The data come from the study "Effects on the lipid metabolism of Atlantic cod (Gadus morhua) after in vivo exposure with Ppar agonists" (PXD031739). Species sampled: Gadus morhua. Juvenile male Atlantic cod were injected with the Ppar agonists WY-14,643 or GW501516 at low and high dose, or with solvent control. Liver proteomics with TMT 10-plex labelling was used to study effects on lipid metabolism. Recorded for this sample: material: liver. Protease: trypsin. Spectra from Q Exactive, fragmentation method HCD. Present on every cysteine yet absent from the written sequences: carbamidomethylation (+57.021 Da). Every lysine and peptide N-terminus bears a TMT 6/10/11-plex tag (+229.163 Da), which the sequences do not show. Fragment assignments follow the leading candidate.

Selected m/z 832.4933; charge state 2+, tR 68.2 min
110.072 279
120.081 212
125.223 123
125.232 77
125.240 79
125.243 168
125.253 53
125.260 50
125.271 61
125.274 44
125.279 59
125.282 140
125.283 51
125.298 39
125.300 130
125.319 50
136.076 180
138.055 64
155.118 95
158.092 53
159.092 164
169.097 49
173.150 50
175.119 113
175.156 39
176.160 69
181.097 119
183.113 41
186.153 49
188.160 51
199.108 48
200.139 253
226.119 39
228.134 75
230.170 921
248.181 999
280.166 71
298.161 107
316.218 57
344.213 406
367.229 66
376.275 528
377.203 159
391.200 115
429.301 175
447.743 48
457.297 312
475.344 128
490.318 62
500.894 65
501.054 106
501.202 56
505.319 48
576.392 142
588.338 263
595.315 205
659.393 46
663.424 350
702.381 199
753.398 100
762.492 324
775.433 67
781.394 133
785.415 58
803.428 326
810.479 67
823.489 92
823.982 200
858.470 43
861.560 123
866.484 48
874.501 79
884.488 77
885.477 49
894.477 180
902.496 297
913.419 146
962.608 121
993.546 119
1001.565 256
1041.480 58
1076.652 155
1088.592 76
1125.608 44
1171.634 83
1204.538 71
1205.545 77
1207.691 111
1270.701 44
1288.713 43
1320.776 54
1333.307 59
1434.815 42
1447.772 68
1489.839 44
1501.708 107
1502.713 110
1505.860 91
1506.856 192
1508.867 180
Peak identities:
* 376.275 = y_1+ +K
* 475.344 = y_2+ +V
* 576.392 = y_3+ +T
* 663.424 = y_4+ +S
* 762.492 = y_5+ +V
* 861.560 = y_6+ +V
* 962.608 = y_7+ +T
* 1076.652 = y_8+ +N
* 1207.691 = y_9+ +M
* 1320.776 = y_10+ +L
* 344.213 = b_1+ +N
* 457.297 = b_2+ +L
* 588.338 = b_3+ +M
* 702.381 = b_4+ +N
* 803.428 = b_5+ +T
* 902.496 = b_6+ +V
* 1001.565 = b_7+ +V
* 1088.592 = b_8+ +S
* 1288.713 = b_10+ +TV
* 785.415 = b_5-H2O+
* 884.488 = b_6-H2O+
* 885.477 = b_6-NH3+
* 1171.634 = b_9-H2O+
* 1270.701 = b_10-H2O+
* 316.218 = a_1+
* 429.301 = a_2+
* 775.433 = a_5+
* 874.501 = a_6+
* 823.489 = p-H2O++
* 823.982 = p-NH3++
* 230.170 = cleaved tag
Hits: {"NLMNTVVSTVK": "99%"}
Mods: only the fixed ones
Chemical formula: C67[13C]8H132N16[15N]2O21S
Error: -1.4 ppm
Share of listed intensity explained: 46%
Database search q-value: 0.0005
Taxon: Gadus morhua